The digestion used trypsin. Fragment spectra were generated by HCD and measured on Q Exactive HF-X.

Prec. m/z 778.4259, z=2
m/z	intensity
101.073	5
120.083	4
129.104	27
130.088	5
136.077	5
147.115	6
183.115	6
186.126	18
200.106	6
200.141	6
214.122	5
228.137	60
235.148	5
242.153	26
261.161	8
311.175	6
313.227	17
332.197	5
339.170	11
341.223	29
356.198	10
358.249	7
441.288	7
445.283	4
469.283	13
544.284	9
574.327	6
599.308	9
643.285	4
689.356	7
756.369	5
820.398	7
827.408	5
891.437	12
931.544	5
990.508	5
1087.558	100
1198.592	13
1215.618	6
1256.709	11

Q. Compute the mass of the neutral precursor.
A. 1554.837 Da, found by subtracting 1.00728 from the m/z and multiplying the difference by 2.

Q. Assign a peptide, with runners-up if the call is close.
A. AGVLQPVAMDELANK, 90%

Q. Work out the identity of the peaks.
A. 101.073 = a2, 129.104 = y1-H2O, 130.088 = y1-NH3, 147.115 = y1, 200.141 = a3, 228.137 = b3, 242.153 = int. LQ, 261.161 = y2, 313.227 = a4, 332.197 = y3, 341.223 = b4, 441.288 = a5, 445.283 = y4, 469.283 = b5, 544.284 = y10 2+, 574.327 = y5, 599.308 = y11-H2O 2+, 643.285 = int. PVAMDE, 689.356 = y6, 820.398 = y7, 891.437 = y8, 990.508 = y9, 1087.558 = y10, 1198.592 = y11-NH3, 1215.618 = y11

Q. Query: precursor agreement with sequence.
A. Calculated m/z: 778.4111; error: +19.1 ppm.